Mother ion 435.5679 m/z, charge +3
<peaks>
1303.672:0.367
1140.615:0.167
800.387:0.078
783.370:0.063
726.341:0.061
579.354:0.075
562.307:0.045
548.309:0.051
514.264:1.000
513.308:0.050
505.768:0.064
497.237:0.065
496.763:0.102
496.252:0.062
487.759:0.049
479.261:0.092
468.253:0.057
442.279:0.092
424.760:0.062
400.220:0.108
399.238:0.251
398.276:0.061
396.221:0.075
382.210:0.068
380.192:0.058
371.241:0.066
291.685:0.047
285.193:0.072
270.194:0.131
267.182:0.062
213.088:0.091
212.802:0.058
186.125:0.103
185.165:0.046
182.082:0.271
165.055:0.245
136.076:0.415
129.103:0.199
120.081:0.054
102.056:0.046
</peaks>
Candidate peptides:
  RLEDPDGKVLY (99%)
PTMs: none; From protein: Transmembrane emp24 domain-containing protein 7 (TMED7, Q9Y3B3); Location: 76-86; Organism: Homo sapiens; Precursor neutral mass: 1303.682 Da; Residues the ladder does not order: R1-L2, P5-D6, K8-V9
Fragment matches: [(102.056, "Imm-E"), (136.076, "Imm-Y"), (182.082, "y1"), (186.125, "internal-GK"), (213.088, "internal-DP"), (270.194, "b2"), (285.193, "internal-GKV"), (371.241, "a3"), (382.210, "b3-NH3"), (396.221, "y7^2"), (398.276, "internal-GKVL"), (399.238, "b3"), (400.220, "internal-DGKV"), (496.252, "b4-H2O"), (496.763, "b9-H2O^2"), (497.237, "b4-NH3"), (505.768, "b9^2"), (514.264, "b4"), (562.307, "b10^2"), (579.354, "y5"), (726.341, "b6"), (783.370, "b7")]

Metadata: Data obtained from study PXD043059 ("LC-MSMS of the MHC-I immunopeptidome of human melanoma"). The sample under study is from Homo sapiens. Sample details: extract: MHC class I immunoprecipitated peptides. The experiment did not involve protease digestion of the sample. The peptides were measured on orbitrap.